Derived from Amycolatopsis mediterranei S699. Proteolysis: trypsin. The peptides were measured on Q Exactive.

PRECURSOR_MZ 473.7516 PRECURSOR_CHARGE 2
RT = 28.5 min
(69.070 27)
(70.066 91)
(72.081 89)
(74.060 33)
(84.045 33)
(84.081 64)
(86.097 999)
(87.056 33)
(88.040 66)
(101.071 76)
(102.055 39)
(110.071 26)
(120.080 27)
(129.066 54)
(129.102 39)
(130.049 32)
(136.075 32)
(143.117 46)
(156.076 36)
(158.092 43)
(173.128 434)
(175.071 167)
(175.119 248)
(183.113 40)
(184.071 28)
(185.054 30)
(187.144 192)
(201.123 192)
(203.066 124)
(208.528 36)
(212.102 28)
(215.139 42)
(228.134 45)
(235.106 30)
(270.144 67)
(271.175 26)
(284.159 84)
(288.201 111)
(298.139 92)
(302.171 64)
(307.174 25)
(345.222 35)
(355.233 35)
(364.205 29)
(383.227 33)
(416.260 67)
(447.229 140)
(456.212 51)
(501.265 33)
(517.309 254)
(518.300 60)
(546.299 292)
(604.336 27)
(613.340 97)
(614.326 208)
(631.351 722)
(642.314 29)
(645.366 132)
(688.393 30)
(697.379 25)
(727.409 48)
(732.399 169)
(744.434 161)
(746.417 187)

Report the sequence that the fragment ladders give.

In neutral form, the 2+ precursor at m/z 473.7516 has a mass of 945.489 Da.

y series, read from the C-terminus, starting from water plus a proton (19.018):
y1 175.119: +156.101 = R
y2 288.201: +113.082 = L/I
y3 416.260: +128.059 = Q
y4 517.309: +101.049 = T
y5 631.351: +114.042 = N
y6 744.434: +113.083 = L/I
Beyond the last y ion, up to the whole peptide (MH+): 202.06 = a gap consistent with A + M, or D + S

Result: {202.06}LNTQLR, incomplete where a mass is shown. Mass does not tell L from I, so L stands for either.

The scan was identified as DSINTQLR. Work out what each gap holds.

Gap 202.06 -> DS (202.059)
Calculated mass 945.488 Da; observed 945.489 Da.

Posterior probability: 0.99
Identified fragments: {"T immonium": 74.060, "Q-NH3 immonium": 84.045, "L/I immonium": 86.097, "N immonium": 87.056, "a1": 88.040, "Q immonium": 101.071, "y1-NH3": 158.092, "a2": 175.071, "y1": 175.119, "b2-H2O": 185.054, "b2": 203.066, "internal IN": 228.134, "y2-NH3": 271.175, "y2": 288.201, "b3-H2O": 298.139, "y5-H2O²⁺": 307.174, "y6-NH3²⁺": 364.205, "y3": 416.260, "y4": 517.309, "y5-H2O": 613.340, "y5-NH3": 614.326, "y5": 631.351, "y6-NH3": 727.409, "y6": 744.434}
Probable second peptide in the scan: SLTVVTNGR/2 at m/z 473.77, with b2 201.123, b3 302.171, y4 447.229, y5 546.299, y6 645.366, y7 746.417